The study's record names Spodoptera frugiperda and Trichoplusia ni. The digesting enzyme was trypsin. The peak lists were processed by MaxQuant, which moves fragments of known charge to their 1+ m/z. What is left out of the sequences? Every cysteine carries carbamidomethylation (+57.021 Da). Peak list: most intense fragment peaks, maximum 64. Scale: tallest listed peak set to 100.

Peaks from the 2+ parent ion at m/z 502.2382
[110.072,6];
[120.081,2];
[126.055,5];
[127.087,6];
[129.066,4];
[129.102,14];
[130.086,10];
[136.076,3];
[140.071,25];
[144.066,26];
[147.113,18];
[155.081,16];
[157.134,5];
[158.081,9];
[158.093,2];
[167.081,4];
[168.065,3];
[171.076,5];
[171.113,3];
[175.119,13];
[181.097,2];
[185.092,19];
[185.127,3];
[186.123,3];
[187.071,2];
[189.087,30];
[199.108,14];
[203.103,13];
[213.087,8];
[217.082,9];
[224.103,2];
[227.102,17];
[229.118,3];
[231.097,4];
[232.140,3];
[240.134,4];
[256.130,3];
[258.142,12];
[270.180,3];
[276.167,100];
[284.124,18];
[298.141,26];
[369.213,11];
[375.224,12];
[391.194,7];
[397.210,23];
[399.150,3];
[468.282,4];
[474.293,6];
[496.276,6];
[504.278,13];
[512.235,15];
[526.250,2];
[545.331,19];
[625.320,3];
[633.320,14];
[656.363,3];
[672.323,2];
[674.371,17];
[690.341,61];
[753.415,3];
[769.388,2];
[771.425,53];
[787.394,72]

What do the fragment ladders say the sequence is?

Since the precursor at m/z 502.2382 has charge 2+, its neutral mass is 1002.462 Da.

Stepping through the y ions from the C-terminus, beginning from water plus a proton (19.018):
y1 175.119: +156.101 = R
y2 276.167: +101.048 = T
y3 391.194: +115.027 = D
y4 504.278: +113.084 = L/I
y5 633.320: +129.042 = E
y6 690.341: +57.021 = G
y7 787.394: +97.053 = P
From the last y ion to the intact peptide (MH+): 216.08 = a gap consistent with D + T, or E + S

Combined: <216.08>PGELDTR. These steps give only the mass of each gap. L = Leu or Ile.

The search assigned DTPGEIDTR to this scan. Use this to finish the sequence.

216.08 = DT (calculated 216.075)
Peptide mass: 1002.462 Da (calculated).

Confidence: confident, 99%
What each peak is:
m/z 175.119: y1
m/z 276.167: y2
m/z 391.194: y3
m/z 504.278: y4
m/z 633.320: y5
m/z 690.341: y6
m/z 787.394: y7
m/z 217.082: b2
m/z 158.093: y1-NH3
m/z 769.388: y7-H2O
m/z 189.087: a2
m/z 256.130: internal TPG
m/z 284.124: internal PGE
m/z 397.210: internal PGEI
m/z 512.235: internal PGEID